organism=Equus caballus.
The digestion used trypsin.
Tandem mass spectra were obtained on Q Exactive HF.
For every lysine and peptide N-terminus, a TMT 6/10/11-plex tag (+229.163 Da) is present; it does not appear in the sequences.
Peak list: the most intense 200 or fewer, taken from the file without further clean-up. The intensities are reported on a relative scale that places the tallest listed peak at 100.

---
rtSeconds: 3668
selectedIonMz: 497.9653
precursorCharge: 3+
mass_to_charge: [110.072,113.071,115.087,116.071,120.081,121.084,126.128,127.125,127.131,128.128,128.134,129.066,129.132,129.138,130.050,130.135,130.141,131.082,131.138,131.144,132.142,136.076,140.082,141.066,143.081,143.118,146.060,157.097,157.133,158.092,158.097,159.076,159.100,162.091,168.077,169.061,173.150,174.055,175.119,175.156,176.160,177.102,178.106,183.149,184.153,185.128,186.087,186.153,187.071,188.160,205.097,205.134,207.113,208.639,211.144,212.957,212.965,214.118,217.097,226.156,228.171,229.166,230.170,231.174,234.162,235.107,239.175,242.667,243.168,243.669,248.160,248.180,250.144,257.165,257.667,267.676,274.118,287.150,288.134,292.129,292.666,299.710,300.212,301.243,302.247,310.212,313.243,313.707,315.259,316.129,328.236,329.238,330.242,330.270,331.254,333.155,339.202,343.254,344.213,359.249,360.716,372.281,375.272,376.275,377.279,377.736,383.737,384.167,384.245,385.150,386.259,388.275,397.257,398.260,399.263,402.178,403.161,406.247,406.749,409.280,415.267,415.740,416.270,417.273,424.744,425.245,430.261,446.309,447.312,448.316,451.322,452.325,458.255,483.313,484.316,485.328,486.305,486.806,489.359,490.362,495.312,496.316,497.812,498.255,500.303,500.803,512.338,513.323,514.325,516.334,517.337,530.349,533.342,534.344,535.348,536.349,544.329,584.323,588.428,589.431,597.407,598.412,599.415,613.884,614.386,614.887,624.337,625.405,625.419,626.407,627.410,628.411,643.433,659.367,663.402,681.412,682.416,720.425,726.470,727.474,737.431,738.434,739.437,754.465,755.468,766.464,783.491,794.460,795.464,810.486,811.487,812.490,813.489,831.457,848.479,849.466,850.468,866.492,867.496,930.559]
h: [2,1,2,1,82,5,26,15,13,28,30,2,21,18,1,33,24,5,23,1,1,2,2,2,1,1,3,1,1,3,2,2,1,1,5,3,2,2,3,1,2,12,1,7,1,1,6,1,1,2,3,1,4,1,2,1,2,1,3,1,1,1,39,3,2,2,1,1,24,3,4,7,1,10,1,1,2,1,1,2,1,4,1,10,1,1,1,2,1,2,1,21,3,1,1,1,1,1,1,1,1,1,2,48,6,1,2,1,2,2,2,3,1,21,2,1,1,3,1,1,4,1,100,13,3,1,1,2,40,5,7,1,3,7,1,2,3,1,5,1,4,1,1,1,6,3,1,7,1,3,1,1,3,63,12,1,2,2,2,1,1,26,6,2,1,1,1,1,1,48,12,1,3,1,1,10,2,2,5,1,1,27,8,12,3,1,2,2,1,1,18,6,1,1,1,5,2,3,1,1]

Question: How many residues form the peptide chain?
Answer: 10 residues long.

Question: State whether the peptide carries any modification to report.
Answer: No.

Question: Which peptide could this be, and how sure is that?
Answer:
1) VSPIQGFSAK: 0.99

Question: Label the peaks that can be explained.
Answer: 376.275 y(1), 447.312 y(2), 534.344 y(3), 267.676 y(3)^2, 681.412 y(4), 738.434 y(5), 866.492 y(6), 329.238 b(1), 416.270 b(2), 513.323 b(3), 626.407 b(4), 754.465 b(5), 811.487 b(6), 359.249 y(1)-17, 516.334 y(3)-18, 663.402 y(4)-18, 720.425 y(5)-18, 360.716 y(5)-18^2, 848.479 y(6)-18, 849.466 y(6)-17, 424.744 y(6)-18^2, 398.260 b(2)-18, 495.312 b(3)-18, 794.460 b(6)-17, 301.243 a(1), 388.275 a(2), 485.328 a(3), 598.412 a(4), 726.470 a(5), 783.491 a(6), 131.082 int SA-28, 141.066 int SA-18, 158.092 int QG-28, 159.076 int SA, 177.102 int GF-28, 183.149 int PI-28, 186.087 int QG, 205.097 int GF, 207.113 int FS-28, 211.144 int PI, 217.097 int FS-18, 235.107 int FS, 274.118 int GFS-18, 292.129 int GFS, 333.155 int QGF, 339.202 int PIQ, 120.081 imm. F, 230.170 tag ion, 126.128 reporter, 127.125 reporter, 127.131 reporter, 128.128 reporter, 128.134 reporter, 129.132 reporter, 129.138 reporter, 130.135 reporter, 130.141 reporter, 131.138 reporter, 131.144 reporter, 121.084 imm. F iso1, 132.142 reporter iso1, 178.106 int GF-28 iso1, 184.153 int PI-28 iso1, 231.174 tag ion iso1, 302.247 a(1) iso1, 330.242 b(1) iso1, 377.279 y(1) iso1, 399.263 b(2)-18 iso1, 417.273 b(2) iso1, 425.245 y(6)-18^2 iso1, 448.316 y(2) iso1, 496.316 b(3)-18 iso1, 514.325 b(3) iso1, 517.337 y(3)-18 iso1, 535.348 y(3) iso1, 536.349 y(3) iso2, 599.415 a(4) iso1, 627.410 b(4) iso1, 628.411 b(4) iso2, 682.416 y(4) iso1, 727.474 a(5) iso1, 739.437 y(5) iso1, 755.468 b(5) iso1, 795.464 b(6)-17 iso1, 812.490 b(6) iso1, 813.489 b(6) iso2, 850.468 y(6)-17 iso1, 867.496 y(6) iso1

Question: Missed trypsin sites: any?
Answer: Count: 0.

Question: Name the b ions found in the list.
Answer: b1, b2, b3, b4, b5 and b6.